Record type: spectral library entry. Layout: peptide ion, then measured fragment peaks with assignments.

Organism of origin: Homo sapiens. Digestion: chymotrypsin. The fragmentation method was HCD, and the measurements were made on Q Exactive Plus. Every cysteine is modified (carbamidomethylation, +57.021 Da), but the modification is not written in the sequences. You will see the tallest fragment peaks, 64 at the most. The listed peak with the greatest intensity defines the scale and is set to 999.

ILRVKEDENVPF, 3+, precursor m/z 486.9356
101.071 64
102.055 139 imm E
104.053 62
110.072 149
120.081 410 imm F
129.102 674
132.081 57
132.102 178
136.075 296
143.118 151
165.054 66
166.086 208 y1
171.113 88
173.092 128
173.128 103
178.053 63
180.101 141
182.081 154
185.164 73
186.124 121
188.071 74
199.180 197 a2
200.139 58
201.087 89
205.097 52
210.025 348
212.102 60
226.155 57
227.175 93 b2
229.154 272
245.076 62
246.123 67
247.109 122
263.138 999 y2
280.096 80
383.276 80 b3
426.269 58
454.779 58
465.213 225
468.353 81
492.282 51 b8++
540.789 126 b9-NH3++
545.844 51
549.297 249 b9++
557.313 124
559.845 123
560.339 59
575.830 64
576.325 219
584.838 427
590.323 199 b10-NH3++
598.834 188 b10++
610.440 55 b5
615.337 91
616.385 77
621.302 59
629.342 133
650.856 80
664.851 97 y11-NH3++
674.431 52
713.411 82
727.415 51
983.546 54 b8
984.530 55
Est. probability: 99%

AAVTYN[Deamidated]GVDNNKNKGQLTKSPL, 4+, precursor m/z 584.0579
101.071 79 imm Q
110.072 94
115.087 379 a2
120.081 174
128.107 105
129.102 443 int(GV-CO)
136.076 666 imm Y
143.082 444 b2
143.118 114 int(AV-CO)
157.097 59 int(GV)
165.055 53
166.086 94
171.113 78 int(AV)
173.128 252 int(VT-CO)
182.081 81
183.113 55 int(VT-H2O)
185.092 91 int(SP)
186.124 53 int(KG)
197.128 214
201.123 273 int(VT)
210.026 89
229.154 705 y2
230.155 69 y2 iso1
237.123 999 int(TY-CO)
242.149 218 b3
265.118 146 int(TY)
267.134 72
316.186 188 y3
325.187 63 b4-H2O
343.198 111 b4
407.194 53
444.280 72 y4
529.294 106
569.306 62
571.647 153 y16+++
575.290 52
580.056 60
604.315 72
609.990 374 y17+++
658.333 80
664.343 276 y18+++
698.024 123 y19+++
721.405 91 y13++
724.877 56
734.367 80
739.889 69
742.908 122
743.401 89
756.893 114
778.916 82 y14++
779.417 94 y14++ iso1
782.402 85
782.901 99
791.896 68
800.408 224
843.480 55
856.967 146 y16++
871.457 53
881.930 66
882.437 95
905.466 59 y17-H2O++
905.967 115 y17-NH3++
914.480 639 y17++
996.014 113 y18++
Est. probability: 95%

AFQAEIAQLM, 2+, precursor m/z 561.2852
101.071 457 imm Q
104.053 243 imm M
120.081 313 imm F
129.066 49
133.032 265
150.058 999 y1
183.076 91 int(AE-H2O)
185.128 62 int(IA)
191.117 401 a2
197.128 55
200.103 537 int(QA)
201.087 89 int(AE)
214.155 51 int(QL-CO)
215.139 35 int(EI-CO)
219.112 217 b2
242.149 52 int(QL)
243.133 37 int(EI)
263.142 611 y2
268.165 50
272.123 49
276.134 159 int(FQ)
296.160 66 int(AEI-H2O)
311.134 44 int(QAE-H2O)
312.117 52
313.186 308 int(IAQ)
314.168 132 int(AEI)
329.144 168 int(QAE)
347.171 370 b3
366.189 55
373.189 127 y3-H2O
374.172 36 y3-NH3
375.166 46
383.155 73
385.207 116 int(AEIA)
391.199 55 y3
397.207 45
400.182 59
418.207 225 b4
419.200 52
424.218 65
425.202 107
442.228 103 int(QAEI)
458.203 36
476.213 61 int(FQAE)
486.269 38
495.256 45
496.239 137
502.229 48
513.266 119
519.254 60 a5
529.240 61 b5-H2O
530.225 48 b5-NH3
531.291 39
547.250 395 b5
567.276 36
615.313 73
618.287 76
632.339 53 a6
641.326 48
642.324 67 b6-H2O
643.312 47 b6-NH3
660.334 306 b6
731.370 169 b7
859.428 57 b8
Est. probability: 99%